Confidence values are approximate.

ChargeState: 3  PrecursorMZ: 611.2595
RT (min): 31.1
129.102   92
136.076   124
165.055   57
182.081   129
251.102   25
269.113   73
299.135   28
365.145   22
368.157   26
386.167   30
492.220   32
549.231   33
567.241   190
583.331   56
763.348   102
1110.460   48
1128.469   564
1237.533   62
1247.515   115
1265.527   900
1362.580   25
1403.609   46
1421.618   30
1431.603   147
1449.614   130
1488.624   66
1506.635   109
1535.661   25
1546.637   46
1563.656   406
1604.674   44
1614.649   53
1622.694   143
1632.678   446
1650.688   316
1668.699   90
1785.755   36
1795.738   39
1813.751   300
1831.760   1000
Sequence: YGRDRDYSDHPSGGSY (near certain)
PTMs: none
Monoisotopic mass: 1830.7558 Da
Share of listed intensity explained: 88%
Measured neutral mass: 1830.757 Da
Residues the ladder does not order: G2-D4, R5-D6, Y7-D9
Peak identities: 182.081 is y1, 269.113 is y2, 567.241 is y6, 1668.699 is y15, 492.220 is b4, 763.348 is b6, 1128.469 is b9, 1265.527 is b10, 1362.580 is b11, 1449.614 is b12, 1506.635 is b13, 1563.656 is b14, 1650.688 is b15, 251.102 is y2-H2O, 365.145 is y4-H2O, 549.231 is y6-H2O, 1110.460 is b9-H2O, 1247.515 is b10-H2O, 1431.603 is b12-H2O, 1488.624 is b13-H2O, 1546.637 is b14-NH3, 1632.678 is b15-H2O, 1237.533 is a10, 1421.618 is a12, 1535.661 is a14, 1622.694 is a15, 1831.760 is precursor, 299.135 is internal-PSGG, 386.167 is internal-PSGGS, 136.076 is imm Y

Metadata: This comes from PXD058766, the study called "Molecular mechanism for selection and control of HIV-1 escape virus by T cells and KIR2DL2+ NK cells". Organisms in this study: Homo sapiens and Human immunodeficiency virus 1. The sample: strain: CD4.221-C*12:02; material: B lymphoblastoid cells; treatment: HIV-1 NL4-3 PolV472A infection; genotype: virus Pol V472A mutant; time: 3 days post infection; extract: HLA class I peptides (W6/32 immunoprecipitation); fraction: odd fraction pool. Protease digestion: not performed. Instrument of acquisition: Q Exactive HF.